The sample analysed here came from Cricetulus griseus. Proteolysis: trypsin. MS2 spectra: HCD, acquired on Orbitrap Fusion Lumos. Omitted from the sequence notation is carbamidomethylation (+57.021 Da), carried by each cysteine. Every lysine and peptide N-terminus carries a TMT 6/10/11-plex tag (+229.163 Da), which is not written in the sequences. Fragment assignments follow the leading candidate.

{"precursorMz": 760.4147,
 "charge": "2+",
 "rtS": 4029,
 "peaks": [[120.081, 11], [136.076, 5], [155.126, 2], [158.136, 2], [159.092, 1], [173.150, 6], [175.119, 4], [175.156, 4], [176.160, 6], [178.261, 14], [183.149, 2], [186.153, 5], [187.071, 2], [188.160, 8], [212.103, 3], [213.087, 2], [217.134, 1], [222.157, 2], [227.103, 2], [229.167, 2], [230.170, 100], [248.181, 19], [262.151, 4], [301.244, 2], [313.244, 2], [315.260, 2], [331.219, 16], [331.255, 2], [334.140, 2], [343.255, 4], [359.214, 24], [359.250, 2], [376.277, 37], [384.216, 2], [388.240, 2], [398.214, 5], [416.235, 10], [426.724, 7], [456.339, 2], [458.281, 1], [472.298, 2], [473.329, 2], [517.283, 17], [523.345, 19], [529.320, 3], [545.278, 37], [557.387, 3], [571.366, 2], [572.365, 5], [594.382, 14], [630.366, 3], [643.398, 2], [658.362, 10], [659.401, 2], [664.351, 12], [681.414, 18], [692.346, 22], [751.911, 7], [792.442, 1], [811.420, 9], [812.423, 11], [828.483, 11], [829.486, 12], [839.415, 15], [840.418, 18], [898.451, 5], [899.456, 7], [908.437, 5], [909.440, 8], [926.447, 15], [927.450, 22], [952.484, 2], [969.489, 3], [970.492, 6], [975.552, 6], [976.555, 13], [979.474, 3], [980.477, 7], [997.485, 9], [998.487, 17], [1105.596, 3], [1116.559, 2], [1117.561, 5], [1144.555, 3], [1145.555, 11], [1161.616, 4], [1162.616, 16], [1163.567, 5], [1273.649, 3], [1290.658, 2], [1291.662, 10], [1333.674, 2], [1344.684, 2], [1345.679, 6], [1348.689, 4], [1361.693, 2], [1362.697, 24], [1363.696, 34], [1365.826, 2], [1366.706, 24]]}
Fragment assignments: 230.170 cleaved tag | 376.277 y1 | 545.278 b3 | 359.214 b1 | 692.346 b4 | 523.345 y2 | 681.414 y4 | 517.283 a3 | 331.219 a1 | 926.447 b6 | 839.415 b5 | 594.382 y3 | 664.351 a4 | 828.483 y5 | 120.081 imm(F) | 416.235 b2 | 997.485 b7 | 811.420 a5 | 975.552 y6 | 908.437 b6-18 | 898.451 a6 | 1161.616 y8 | 969.489 a7 | 1144.555 b8 | 979.474 b7-18 | 334.140 int(GEF) | 1116.559 a8 | 388.240 a2 | 359.250 y1-17
Best candidate: EGEFFSAFK
Match confidence: 0.99
Also possible: n/a
Mods: only the fixed ones | Elemental formula: C67[13C]8H108N12[15N]2O19 | Monoisotopic mass: 1518.8124 Da | Share of listed intensity explained: 50% | Backbone bonds with an ion: 8 of 8 | Observed mass: 1518.815 Da | Residues whose order the peaks leave open: none